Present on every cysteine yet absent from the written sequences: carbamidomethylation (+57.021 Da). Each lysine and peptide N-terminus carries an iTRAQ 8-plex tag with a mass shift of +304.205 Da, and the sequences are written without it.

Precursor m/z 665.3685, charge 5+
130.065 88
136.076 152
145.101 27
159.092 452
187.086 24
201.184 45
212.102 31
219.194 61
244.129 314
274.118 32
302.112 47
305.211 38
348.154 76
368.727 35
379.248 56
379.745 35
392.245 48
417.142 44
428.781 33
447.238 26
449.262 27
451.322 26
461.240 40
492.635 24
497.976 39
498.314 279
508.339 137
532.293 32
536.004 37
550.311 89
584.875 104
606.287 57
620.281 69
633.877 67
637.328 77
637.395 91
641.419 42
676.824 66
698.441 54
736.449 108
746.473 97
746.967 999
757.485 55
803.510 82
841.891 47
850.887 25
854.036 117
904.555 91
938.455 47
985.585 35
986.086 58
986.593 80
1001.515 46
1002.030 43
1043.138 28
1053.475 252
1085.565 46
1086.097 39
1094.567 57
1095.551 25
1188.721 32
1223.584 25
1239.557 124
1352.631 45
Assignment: SGTSWDDWLYTTLPNLKVEGK (0.99)
PTMs: only the fixed ones
Molecular formula: C131[13C]21H236N35[15N]3O44
Error: +1.4 ppm
Bonds covered: 17 of 20
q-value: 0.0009
Protein match: Flavodoxin-like domain-containing protein (PTTT1_LOCUS35102, A0A8J9X989)
Protein positions: 99-119
Taxon: Phaeodactylum tricornutum
Order not shown by the fragments: S4-D6, V18-E19
Peak labels: immonium Y (136.076), immonium W (159.092), PN internal (212.102), SW internal (274.118), WD internal (302.112), tag ion (305.211), y_4^2 (368.727), b_1 (392.245), WDD internal (417.142), b_2 (449.262), y_1 (451.322), y_8^3 (498.314), y_2 (508.339), y_9^3 (536.004), b_3 (550.311), y_5^2 (584.875), y_6^2 (641.419), y_7^2 (698.441), y_4 (736.449), y_8^2 (746.967), PNLK internal (757.485), y_9^2 (803.510), y_10^2 (854.036), y_11^2 (904.555), b_6 (938.455), y_12^2 (986.086), y_12^2 M+1 (986.593), b_7 (1053.475), b_8 (1239.557), b_9 (1352.631)

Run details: The sample is from Phaeodactylum tricornutum. Conditions of this sample: material: cells. Digestion: trypsin. Measurements were performed with LTQ Orbitrap Velos as the instrument.